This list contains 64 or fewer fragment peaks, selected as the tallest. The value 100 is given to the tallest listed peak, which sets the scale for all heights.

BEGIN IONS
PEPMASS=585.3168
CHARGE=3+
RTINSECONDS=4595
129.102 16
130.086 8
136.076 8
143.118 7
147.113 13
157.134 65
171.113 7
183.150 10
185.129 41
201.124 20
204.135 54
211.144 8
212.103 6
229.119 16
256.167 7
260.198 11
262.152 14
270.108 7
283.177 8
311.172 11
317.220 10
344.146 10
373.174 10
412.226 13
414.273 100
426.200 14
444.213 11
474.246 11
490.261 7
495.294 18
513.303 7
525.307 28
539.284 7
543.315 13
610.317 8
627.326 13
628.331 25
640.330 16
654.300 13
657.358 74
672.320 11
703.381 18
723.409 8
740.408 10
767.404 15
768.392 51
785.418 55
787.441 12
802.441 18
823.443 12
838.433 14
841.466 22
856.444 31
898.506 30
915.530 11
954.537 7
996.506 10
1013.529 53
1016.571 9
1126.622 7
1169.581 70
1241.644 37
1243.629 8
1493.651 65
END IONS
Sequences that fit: {"ALAGTVDIDLQNEPIGK": "very strong"}
PTMs: none; Elemental formula: C76H128N20O27; Monoisotopic mass: 1752.9258 Da; Precursor error: +1.6 ppm; Intensity explained: 68%; Bonds covered: 13 of 16; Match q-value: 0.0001; Protein's organism: Staphylococcus aureus; Stretches of unproven order: A1-L2, G4-V6
Fragment ions: 129.102 [y1-H2O], 130.086 [y1-NH3], 143.118 [int(IG-CO)], 147.113 [y1], 157.134 [a2], 171.113 [int(IG)], 183.150 [int(PI-CO)], 185.129 [b2], 201.124 [int(TV)], 204.135 [y2], 211.144 [int(PI)], 229.119 [int(DI)], 256.167 [b3], 317.220 [y3], 344.146 [int(DID)], 373.174 [int(GTVD)], 414.273 [y4], 495.294 [b6-H2O], 513.303 [b6], 525.307 [y5-H2O], 543.315 [y5], 610.317 [b7-H2O], 628.331 [b7], 640.330 [y6-NH3], 657.358 [y6], 723.409 [b8-H2O], 767.404 [y7-H2O], 768.392 [y7-NH3], 785.418 [y7], 838.433 [b9-H2O], 856.444 [b9], 898.506 [y8], 996.506 [y9-NH3], 1013.529 [y9], 1126.622 [y10], 1241.644 [y11]

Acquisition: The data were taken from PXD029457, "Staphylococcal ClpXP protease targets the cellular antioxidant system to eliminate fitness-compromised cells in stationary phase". This one is from Staphylococcus aureus. Proteins were cut into peptides with trypsin. Tandem mass spectra were obtained on Orbitrap Fusion Lumos.